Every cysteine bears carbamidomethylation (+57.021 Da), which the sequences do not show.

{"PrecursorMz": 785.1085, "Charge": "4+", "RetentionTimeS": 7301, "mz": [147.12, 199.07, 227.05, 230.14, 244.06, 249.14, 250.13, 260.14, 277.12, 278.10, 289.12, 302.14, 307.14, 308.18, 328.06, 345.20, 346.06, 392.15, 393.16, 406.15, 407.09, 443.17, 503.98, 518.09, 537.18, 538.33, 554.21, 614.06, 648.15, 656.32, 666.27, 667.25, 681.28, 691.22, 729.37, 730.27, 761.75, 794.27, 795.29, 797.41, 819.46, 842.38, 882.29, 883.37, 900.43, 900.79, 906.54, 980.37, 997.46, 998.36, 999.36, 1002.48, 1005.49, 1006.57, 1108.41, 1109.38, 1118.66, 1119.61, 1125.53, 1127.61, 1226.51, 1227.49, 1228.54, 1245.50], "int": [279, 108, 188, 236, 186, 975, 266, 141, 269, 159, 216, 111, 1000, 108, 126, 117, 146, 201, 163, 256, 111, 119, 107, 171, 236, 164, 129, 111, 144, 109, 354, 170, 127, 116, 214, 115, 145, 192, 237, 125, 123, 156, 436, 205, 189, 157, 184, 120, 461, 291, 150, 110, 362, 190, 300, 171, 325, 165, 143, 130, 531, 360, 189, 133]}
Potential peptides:
1. YLDGEKLSVLCQDNYLTQDSEEMVCK (confidence 99%)
Modified residues: only the fixed ones | Elemental formula: C132H209N33O49S3 | Calculated mass: 3136.4039 Da | Mass error: +0.3 ppm | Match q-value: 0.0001 | Species: Mus musculus | Measured neutral mass: 3136.405 Da | Residues whose order the peaks leave open: Y1-L2, G4-L7, C11-L16
Peak assignments: y1+ at 147.12; a2+ at 249.14; b2+ at 277.12; y2-H2O+ at 289.12; y2+ at 307.14; b3+ at 392.15; y3+ at 406.15; y4+ at 537.18; y5+ at 666.27; y5+ 13C at 667.25; y6+ at 795.29; b7+ at 819.46; y7+ at 882.29; y7+ 13C at 883.37; b8+ at 906.54; y8-NH3+ at 980.37; y8+ at 997.46; y8+ 13C at 998.36; b9+ at 1005.49; b9+ 13C at 1006.57; y9-NH3+ at 1108.41; y9-NH3+ 13C at 1109.38; b10+ at 1118.66; b10+ 13C at 1119.61; y9+ at 1125.53; y10+ at 1226.51; y10+ 13C at 1227.49

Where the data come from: Sample: Mus musculus. Proteins were cut into peptides with trypsin. MS2 resolution: low (0.5 m/z tolerance).